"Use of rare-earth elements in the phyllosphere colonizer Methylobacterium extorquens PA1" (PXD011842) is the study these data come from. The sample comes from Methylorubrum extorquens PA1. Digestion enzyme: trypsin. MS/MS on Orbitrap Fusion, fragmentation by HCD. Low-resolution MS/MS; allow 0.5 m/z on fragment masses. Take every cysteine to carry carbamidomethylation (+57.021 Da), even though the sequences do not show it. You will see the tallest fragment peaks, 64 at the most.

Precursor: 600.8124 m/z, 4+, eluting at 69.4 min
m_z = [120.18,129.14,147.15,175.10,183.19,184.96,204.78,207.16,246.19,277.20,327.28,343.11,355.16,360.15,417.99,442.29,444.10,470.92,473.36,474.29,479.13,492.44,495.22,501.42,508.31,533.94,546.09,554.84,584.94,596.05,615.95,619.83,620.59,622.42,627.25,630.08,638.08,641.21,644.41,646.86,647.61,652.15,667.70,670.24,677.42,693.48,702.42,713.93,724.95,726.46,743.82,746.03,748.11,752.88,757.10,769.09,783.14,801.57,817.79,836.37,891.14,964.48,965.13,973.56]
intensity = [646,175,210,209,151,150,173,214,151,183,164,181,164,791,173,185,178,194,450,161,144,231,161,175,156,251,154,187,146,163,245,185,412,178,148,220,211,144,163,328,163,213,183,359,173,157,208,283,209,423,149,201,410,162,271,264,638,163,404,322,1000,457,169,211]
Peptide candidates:
  RPDDADQSIRPLSLSEFIGQR	0.99
Theoretical neutral mass: 2399.2193 Da
Precursor mass error: +0.5 ppm
Backbone bonds with an ion: 7 of 20
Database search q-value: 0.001
Protein match: Holliday junction branch migration complex subunit RuvB (ruvB, B7KVR2)
Organism: Methylorubrum extorquens
Annotated peaks:
F immonium 120.18
a1 129.14
y1 175.10
y3-17 343.11
y3 360.15
y4 473.36
y4 iso1 474.29
b6 670.24
b13^2 726.46
b14^2 783.14
y7 836.37
b16^2 891.14
b17^2 964.48